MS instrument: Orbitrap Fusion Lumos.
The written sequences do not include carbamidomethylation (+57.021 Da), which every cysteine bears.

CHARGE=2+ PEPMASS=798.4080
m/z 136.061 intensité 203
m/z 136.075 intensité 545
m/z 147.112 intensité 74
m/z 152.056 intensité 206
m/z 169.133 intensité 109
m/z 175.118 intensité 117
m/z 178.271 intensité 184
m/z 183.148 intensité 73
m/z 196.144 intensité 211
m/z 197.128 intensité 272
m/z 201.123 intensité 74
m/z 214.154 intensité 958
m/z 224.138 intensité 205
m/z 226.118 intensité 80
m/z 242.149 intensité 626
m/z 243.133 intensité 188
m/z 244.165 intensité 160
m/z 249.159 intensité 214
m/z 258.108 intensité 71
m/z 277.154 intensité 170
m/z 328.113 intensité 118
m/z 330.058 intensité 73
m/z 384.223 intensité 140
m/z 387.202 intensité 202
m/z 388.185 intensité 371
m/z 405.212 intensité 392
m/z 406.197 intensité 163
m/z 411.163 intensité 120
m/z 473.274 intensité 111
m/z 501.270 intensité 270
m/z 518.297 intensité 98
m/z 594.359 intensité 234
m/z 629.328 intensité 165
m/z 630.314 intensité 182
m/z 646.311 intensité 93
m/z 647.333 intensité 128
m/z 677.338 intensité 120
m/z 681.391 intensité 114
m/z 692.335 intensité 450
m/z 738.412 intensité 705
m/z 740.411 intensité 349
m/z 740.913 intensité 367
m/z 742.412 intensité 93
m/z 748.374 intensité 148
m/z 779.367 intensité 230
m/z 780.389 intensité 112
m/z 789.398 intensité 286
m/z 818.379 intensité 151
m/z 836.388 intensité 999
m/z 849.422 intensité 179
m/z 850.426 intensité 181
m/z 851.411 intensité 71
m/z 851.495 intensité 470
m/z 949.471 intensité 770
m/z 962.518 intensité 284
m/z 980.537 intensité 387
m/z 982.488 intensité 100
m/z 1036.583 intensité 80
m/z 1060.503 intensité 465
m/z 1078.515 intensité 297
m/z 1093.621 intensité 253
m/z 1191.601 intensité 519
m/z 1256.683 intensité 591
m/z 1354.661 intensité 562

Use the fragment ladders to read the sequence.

Precursor m/z = 798.4080, charge = 2+, neutral mass = 1594.801 Da.

Stepping through the y ions from the C-terminus, beginning from water plus a proton (19.018):
y1 147.112: +128.094 = K
y2 244.165: +97.053 = P
y3 411.163: +166.998 = S(+79.97)
y 692.335: +281.172 = unidentified residues
y 779.367: +87.032 = S
y 836.388: +57.021 = G
y 949.471: +113.083 = L/I
y 1078.515: +129.044 = E
y 1191.601: +113.086 = L/I
y 1354.661: +163.060 = Y
Intact peptide (MH+) less the final y ion: 241.15 = maybe L/I + Q; order not shown

b-ion series, N-terminus onward, starting at 1.007 (a proton):
b2 242.149: +241.142 = maybe L/I + Q; order not shown
b3 405.212: +163.063 = Y
b4 518.297: +113.085 = L/I
b5 647.333: +129.036 = E

That gives <241.142>YLELGS<281.172>S[Phospho]PK; these steps do not settle the rest. Leu and Ile weigh the same, so both are written L.

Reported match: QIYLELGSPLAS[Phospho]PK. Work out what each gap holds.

- QI: calculated 241.143, observed 241.142
- PLA: calculated 281.174, observed 281.172
Whole peptide: calculated 1594.801 Da, measured 1594.801.

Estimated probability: 0.99
Peak labels:
147.112,y1
244.165,y2
411.163,y3
692.335,y6
779.367,y7
836.388,y8
949.471,y9
1078.515,y10
1191.601,y11
1354.661,y12
242.149,b2
405.212,b3
518.297,b4
647.333,b5
384.223,y4-H3PO4
594.359,y6-H3PO4
681.391,y7-H3PO4
738.412,y8-H3PO4
818.379,y8-H2O
851.495,y9-H3PO4
980.537,y10-H3PO4
1060.503,y10-H2O
1093.621,y11-H3PO4
1256.683,y12-H3PO4
224.138,b2-H2O
387.202,b3-H2O
388.185,b3-NH3
501.270,b4-NH3
629.328,b5-H2O
630.314,b5-NH3
742.412,b6-H2O
214.154,a2
789.398,precursor-H2O++
243.133,LE internal
249.159,IY-CO internal
277.154,IY internal
406.197,YLE internal
136.075,imm(Y)